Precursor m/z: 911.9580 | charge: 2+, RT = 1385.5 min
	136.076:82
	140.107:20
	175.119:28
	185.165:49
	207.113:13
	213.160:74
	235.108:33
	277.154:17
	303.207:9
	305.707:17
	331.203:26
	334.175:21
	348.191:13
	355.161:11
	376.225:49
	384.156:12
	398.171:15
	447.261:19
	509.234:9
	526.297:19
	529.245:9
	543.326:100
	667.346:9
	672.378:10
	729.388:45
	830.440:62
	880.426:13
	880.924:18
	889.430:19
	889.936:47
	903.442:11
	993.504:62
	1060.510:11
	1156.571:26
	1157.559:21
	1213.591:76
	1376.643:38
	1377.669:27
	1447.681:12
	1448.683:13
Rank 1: VLYAYGYYTGEPSK(+56.03)R, probability 0.90
Molecular formula: C86H123N19O25
Calculated mass: 1821.8938 Da
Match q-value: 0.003
From protein: Glutathione S-transferase 3, mitochondrial (MGST3, O14880)
Protein positions: 98-112
Measured neutral mass: 1821.901 Da
Fragment annotation: 175.119 y1 +R, 543.326 y4 +PSK(+56.03), 672.378 y5 +E, 729.388 y6 +G, 830.440 y7 +T, 993.504 y8 +Y, 1156.571 y9 +Y, 1213.591 y10 +G, 1376.643 y11 +Y, 1447.681 y12 +A, 213.160 b2 +VL, 376.225 b3 +Y, 447.261 b4 +A, 667.346 b6 +YG, 526.297 y4-NH3, 185.165 a2, 903.442 precursor-NH3++, 207.113 internal YA-CO, 235.108 internal YA, 277.154 internal LY, 348.191 internal LYA, 384.156 internal YGY, 398.171 internal YAY, 136.076 immonium Y, 1448.683 y12 isotope

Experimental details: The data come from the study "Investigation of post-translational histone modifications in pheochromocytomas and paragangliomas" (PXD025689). The sample originates from Homo sapiens. The sample: extract: histone enrichment, propionylation and phenyl isocyanate derivatisation. The digestion used trypsin. Mass spectrometer: Q Exactive HF.